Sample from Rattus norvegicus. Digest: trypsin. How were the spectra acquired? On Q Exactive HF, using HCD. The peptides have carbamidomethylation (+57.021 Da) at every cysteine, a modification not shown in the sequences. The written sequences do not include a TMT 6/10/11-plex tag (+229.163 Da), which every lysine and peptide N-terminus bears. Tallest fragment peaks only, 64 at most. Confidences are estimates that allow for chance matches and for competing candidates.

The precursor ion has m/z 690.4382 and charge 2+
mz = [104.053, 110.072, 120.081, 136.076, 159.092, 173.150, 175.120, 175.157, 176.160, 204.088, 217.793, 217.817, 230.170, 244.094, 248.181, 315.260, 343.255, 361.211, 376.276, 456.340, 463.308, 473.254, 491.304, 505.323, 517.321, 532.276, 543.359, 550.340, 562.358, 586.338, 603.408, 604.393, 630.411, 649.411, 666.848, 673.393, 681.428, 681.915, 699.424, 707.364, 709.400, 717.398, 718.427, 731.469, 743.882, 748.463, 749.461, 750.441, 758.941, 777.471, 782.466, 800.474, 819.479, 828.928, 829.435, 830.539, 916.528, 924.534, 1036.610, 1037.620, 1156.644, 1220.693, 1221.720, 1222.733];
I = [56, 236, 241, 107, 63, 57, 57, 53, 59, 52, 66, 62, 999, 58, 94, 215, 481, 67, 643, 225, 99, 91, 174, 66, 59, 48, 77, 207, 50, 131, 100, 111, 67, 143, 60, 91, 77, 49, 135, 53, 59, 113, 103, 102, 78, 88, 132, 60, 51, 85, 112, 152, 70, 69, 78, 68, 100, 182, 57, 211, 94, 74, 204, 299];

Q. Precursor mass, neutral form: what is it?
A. The expression (m/z − 1.00728) × 2 evaluates to 1378.862 Da.

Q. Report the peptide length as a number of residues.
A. Number of residues: 8.

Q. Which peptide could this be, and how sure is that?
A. {"IIFQVSSK": 0.99}

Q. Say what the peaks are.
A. 376.276 [y1], 463.308 [y2], 550.340 [y3], 649.411 [y4], 777.471 [y5], 924.534 [y6], 1037.620 [y7], 343.255 [b1], 456.340 [b2], 603.408 [b3], 731.469 [b4], 830.539 [b5], 315.260 [a1], 681.428 [precursor-18(2+)], 120.081 [immonium F], 230.170 [tag ion]

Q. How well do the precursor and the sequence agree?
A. Referenced to the computed m/z of 690.4368, the error is +2.1 ppm.

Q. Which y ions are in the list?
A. y1, y2, y3, y4, y5, y6 and y7.

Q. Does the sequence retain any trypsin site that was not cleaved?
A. No missed cleavages.